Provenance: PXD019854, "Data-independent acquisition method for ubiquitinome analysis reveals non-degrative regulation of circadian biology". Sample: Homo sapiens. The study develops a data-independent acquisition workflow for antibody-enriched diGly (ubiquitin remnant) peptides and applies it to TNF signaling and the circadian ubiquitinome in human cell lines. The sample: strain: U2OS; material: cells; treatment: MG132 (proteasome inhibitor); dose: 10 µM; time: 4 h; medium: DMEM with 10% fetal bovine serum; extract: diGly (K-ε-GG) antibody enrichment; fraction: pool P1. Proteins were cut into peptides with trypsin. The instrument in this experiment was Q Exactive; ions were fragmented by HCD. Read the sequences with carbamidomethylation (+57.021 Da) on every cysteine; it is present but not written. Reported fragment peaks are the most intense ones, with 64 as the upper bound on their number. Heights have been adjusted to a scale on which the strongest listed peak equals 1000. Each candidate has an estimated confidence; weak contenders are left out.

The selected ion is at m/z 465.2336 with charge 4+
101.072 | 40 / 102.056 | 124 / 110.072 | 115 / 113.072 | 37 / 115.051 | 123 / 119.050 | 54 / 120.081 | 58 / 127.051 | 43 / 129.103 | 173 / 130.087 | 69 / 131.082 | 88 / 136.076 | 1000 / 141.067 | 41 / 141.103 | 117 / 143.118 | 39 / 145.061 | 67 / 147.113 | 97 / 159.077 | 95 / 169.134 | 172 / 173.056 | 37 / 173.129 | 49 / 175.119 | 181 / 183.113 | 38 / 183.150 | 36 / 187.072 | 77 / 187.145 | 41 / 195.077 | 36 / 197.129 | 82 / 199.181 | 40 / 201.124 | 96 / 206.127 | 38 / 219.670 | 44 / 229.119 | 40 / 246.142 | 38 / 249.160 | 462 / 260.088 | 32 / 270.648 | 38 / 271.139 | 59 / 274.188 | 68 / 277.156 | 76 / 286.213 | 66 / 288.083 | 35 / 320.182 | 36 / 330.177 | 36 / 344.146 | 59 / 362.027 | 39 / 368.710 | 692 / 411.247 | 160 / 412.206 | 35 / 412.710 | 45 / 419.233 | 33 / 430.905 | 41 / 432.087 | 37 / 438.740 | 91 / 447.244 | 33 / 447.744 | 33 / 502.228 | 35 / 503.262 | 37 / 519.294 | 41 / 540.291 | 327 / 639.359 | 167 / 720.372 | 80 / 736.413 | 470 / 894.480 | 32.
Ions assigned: 136.08 = Imm-Y, 368.71 = y(6)^2, 736.41 = y(6), 249.16 = a(2), 540.29 = y(4), 175.12 = y(1), 169.13 = internal PV-CO, 639.36 = y(5), 411.25 = y(3), 102.06 = Imm-E, 110.07 = Imm-H, 201.12 = internal VE-CO, 159.08 = internal GT, 438.74 = y(8)-H2O^2, 131.08 = internal GT-CO, 197.13 = internal PV, 187.07 = internal GE, 277.16 = b(2), 274.19 = y(2), 145.06 = internal SG, 127.05 = internal SG-H2O, 519.29 = b(3), 141.07 = internal GT-H2O, 229.12 = internal VE, 270.65 = y(4)^2, 206.13 = y(3)^2, 246.14 = y(6)^3, 173.06 = internal GD, 503.26 = y(9)-H2O^2, 320.18 = y(5)^2, 330.18 = internal K(+114.04)S, 502.23 = b(9)-H2O^2, 447.74 = y(8)^2, 419.23 = y(7)^2, 894.48 = y(8), 260.09 = internal SGD
Matches:
  YLK(+114.04)SGDGEGTPVEHVR [99%]
Modified residues: a diglycine remnant of ubiquitin on K3; Formula: C79H124N24O28; Calculated mass: 1856.9017 Da; Error: +1.9 ppm; Protein match: Cytoplasmic FMR1-interacting protein 1 (CYFIP1, Q7L576); Location: 1225-1240; Species: Homo sapiens; Residues whose order the peaks leave open: Y1-L2, S4-E8